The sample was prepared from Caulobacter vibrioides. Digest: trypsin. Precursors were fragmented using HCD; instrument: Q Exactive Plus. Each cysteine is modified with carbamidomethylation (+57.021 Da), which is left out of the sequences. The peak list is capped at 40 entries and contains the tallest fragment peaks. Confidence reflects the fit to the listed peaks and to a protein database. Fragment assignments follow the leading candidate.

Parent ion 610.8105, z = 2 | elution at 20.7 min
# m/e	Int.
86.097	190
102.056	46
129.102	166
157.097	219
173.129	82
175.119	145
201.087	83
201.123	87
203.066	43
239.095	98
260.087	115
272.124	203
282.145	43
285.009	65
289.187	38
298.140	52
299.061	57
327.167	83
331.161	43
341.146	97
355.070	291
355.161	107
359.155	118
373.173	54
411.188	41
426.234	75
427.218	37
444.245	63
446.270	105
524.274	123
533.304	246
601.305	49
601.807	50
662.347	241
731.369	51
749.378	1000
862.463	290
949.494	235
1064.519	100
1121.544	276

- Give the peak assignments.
  y1 +R (175.119) | y4 +GTL (446.270) | y5 +S (533.304) | y6 +E (662.347) | y7 +S (749.378) | y8 +L (862.463) | y9 +S (949.494) | y10 +D (1064.519) | y11 +G (1121.544) | b2 +VG (157.097) | b3 +D (272.124) | b4 +S (359.155) | y7-18 (731.369) | b4-18 (341.146) | a2 (129.102) | a4 (331.161) | precursor-18^2 (601.807) | int SL-28 (173.129) | int SL (201.123) | int DS (203.066) | int GDS (260.087) | int GDSL (373.173) | Imm-L/I (86.097) | Imm-E (102.056)

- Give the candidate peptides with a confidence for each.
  {"VGDSLSESGTLR": "confident, 99%"}

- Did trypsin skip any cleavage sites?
  No.

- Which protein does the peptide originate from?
  Peptide chain release factor 3 (prfC, A0A0H3C769), residues 380 to 391.